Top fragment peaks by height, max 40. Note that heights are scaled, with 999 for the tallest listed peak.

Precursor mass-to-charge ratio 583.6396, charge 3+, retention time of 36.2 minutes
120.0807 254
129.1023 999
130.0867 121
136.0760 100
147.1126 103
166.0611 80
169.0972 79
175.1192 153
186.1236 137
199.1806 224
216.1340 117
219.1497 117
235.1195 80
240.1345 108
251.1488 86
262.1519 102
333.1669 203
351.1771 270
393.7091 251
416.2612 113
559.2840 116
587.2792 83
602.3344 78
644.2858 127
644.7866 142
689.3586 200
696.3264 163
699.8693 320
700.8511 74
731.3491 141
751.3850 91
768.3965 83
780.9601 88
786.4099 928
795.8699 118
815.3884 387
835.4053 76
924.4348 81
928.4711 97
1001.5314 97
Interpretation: NVHPAASASKPSADQIR
Assignment confidence: firm, 99%
Modifications: none
Precursor mass error: +0.2 ppm
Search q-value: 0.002
Protein: PHD finger protein 3 (PHF3, Q92576)
Organism: Homo sapiens
Observed mass: 1747.897 Da
Assigned peaks: 169.10 internal PA | 175.12 y1 | 186.12 a2 | 216.13 internal SK | 235.12 internal HP | 240.13 internal PAA | 333.17 b3-H2O | 351.18 b3 | 393.71 y7^2 | 416.26 y3 | 689.36 y6 | 699.87 y14^2 | 731.35 b15^2 | 768.40 y15^2 | 786.41 y7 | 835.41 b9 | 1001.53 y9

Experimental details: Taxon: Homo sapiens. Experimental condition: strain: HEK-293T; material: nuclear extract; extract: mNeonGreen-Trap immunoprecipitation. Cleaved with trypsin. Setup: Orbitrap Exploris 480, HCD.